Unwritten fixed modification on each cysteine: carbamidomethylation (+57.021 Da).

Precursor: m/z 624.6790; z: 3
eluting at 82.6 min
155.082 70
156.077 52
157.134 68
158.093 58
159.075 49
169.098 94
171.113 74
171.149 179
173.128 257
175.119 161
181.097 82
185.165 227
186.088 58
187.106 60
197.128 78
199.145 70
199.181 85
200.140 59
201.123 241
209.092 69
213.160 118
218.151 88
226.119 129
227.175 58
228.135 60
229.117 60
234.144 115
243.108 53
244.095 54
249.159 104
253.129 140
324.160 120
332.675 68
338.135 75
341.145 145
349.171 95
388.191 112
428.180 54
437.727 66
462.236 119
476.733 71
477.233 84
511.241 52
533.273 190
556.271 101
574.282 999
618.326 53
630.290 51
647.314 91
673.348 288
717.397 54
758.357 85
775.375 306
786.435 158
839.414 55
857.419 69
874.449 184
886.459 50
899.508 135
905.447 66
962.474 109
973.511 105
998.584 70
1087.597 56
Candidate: KDFAANQVVLIVPQDSK (secure)
Molecular formula: C84H138N22O26 | Precursor error: -0.0 ppm | Explained intensity: 68% | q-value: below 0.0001 | Source protein: Molybdate transporter subunit periplasmic-binding component of ABC superfamily (modA, Q1LQW9) | Taxon: Cupriavidus metallidurans | Observed mass: 1871.015 Da | Order not shown by the fragments: K1-A4, S16-K17
Marked peaks:
ion	m/z
internal AN-CO	158.093
internal VV-CO	171.149
internal VL-CO	185.165
internal AN	186.088
internal VP	197.128
internal VV	199.145
internal LI-CO	199.181
internal QV-CO	200.140
internal VL	213.160
b2-H2O	226.119
internal LI	227.175
internal QV	228.135
y2	234.144
internal NQ	243.108
internal QD	244.095
b6^2+	324.160
internal PQD	341.145
y3	349.171
b7^2+	388.191
internal PQDS	428.180
b8^2+	437.727
b4	462.236
y4	477.233
b5	533.273
y5-H2O	556.271
y5	574.282
b6-NH3	630.290
b6	647.314
y6	673.348
b7-NH3	758.357
b7	775.375
y7	786.435
b8-NH3	857.419
b8	874.449
y8	899.508
b9	973.511
y9	998.584

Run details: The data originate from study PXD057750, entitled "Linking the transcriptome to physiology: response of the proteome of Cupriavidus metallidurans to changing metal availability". The sample was sourced from Cupriavidus metallidurans CH34. The sample: medium: Tris-buffered mineral salt medium with sodium gluconate. The protease used was trypsin. The measurements used Orbitrap Exploris 480 as the mass spectrometer and HCD for fragmentation.